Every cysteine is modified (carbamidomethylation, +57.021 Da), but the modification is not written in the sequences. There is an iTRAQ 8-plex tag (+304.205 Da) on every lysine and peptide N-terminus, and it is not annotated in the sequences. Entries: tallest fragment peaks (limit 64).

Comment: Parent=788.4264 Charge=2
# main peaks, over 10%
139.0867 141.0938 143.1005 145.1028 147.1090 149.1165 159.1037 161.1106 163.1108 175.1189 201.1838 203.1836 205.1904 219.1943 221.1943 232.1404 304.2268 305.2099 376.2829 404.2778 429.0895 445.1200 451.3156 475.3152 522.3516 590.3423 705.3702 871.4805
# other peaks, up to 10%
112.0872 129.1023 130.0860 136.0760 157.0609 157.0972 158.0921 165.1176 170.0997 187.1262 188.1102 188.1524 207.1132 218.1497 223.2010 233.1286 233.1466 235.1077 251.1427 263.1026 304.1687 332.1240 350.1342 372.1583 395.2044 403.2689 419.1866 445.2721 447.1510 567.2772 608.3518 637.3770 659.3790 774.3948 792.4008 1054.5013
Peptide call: VADN[Deamidated]SFDAK (confidence 0.99)
Modified residues: deamidation on N4
Monoisotopic mass: 1574.8402 Da
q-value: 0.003
Source protein: Nucleolar and coiled-body phosphoprotein 1 (Nolc1, P41777)
Order taken from the database: none
Fragment matches: 305.2099: intact tag | 332.1240: int(N[Deamidated]SF-H2O) | 350.1342: int(N[Deamidated]SF) | 376.2829: a1 | 404.2778: b1 | 451.3156: y1 | 475.3152: b2 | 522.3516: y2 | 590.3423: b3 | 637.3770: y3 | 705.3702: b4 | 774.3948: b5-H2O | 792.4008: b5 | 871.4805: y5 | 1054.5013: b7

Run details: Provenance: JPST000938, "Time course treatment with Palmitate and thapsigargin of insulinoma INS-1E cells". The sample was prepared from Rattus rattus. Sample conditions: material: INS-1E insulinoma cells; strain: INS-1E. Proteolysis: trypsin. Fragmentation was carried out by HCD, with LTQ Orbitrap Velos as the instrument.